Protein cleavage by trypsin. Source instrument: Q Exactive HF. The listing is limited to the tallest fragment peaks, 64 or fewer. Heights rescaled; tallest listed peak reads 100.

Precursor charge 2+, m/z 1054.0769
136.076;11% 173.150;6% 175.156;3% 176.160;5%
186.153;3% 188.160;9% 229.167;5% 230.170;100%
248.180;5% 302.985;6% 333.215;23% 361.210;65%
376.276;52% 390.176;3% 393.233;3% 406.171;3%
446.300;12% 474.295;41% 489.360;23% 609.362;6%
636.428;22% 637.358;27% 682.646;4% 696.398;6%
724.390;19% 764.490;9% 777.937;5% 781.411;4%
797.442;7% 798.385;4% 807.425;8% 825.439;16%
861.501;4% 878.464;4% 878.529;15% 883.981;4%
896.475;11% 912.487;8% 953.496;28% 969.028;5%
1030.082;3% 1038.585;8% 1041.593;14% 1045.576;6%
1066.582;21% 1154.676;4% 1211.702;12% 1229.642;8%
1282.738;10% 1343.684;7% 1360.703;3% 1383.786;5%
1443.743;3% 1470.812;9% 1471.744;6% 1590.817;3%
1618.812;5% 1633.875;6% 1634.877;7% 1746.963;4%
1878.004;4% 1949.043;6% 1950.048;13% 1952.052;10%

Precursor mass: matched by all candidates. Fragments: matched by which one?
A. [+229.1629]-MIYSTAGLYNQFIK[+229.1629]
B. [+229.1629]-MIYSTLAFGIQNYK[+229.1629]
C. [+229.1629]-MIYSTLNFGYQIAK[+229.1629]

A, [+229.1629]-MIYSTAGLYNQFIK[+229.1629]. b and y ions that find a matching peak: 25 for A, 12 for B and 11 for C.

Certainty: confident, 99%
Assignments: y1 = 376.276; y2 = 489.360; y3 = 636.428; y4 = 764.490; y5 = 878.529; y6 = 1041.593; y7 = 1154.676; y8 = 1211.702; y9 = 1282.738; y10 = 1383.786; y11 = 1470.812; y12 = 1633.875; y13 = 1746.963; b1 = 361.210; b2 = 474.295; b3 = 637.358; b4 = 724.390; b5 = 825.439; b6 = 896.475; b7 = 953.496; b8 = 1066.582; b9 = 1229.642; b10 = 1343.684; b11 = 1471.744; b12 = 1618.812; y5-NH3 = 861.501; b5-H2O = 807.425; b6-H2O = 878.464; a1 = 333.215; a2 = 446.300; a3 = 609.362; a4 = 696.398; a5 = 797.442; a8 = 1038.585; a11 = 1443.743; a12 = 1590.817; parent-NH3(2+) = 1045.576; internal-NQF = 390.176; internal-YNQ = 406.171; imm Y = 136.076; whole tag = 230.170; y12 isotope = 1634.877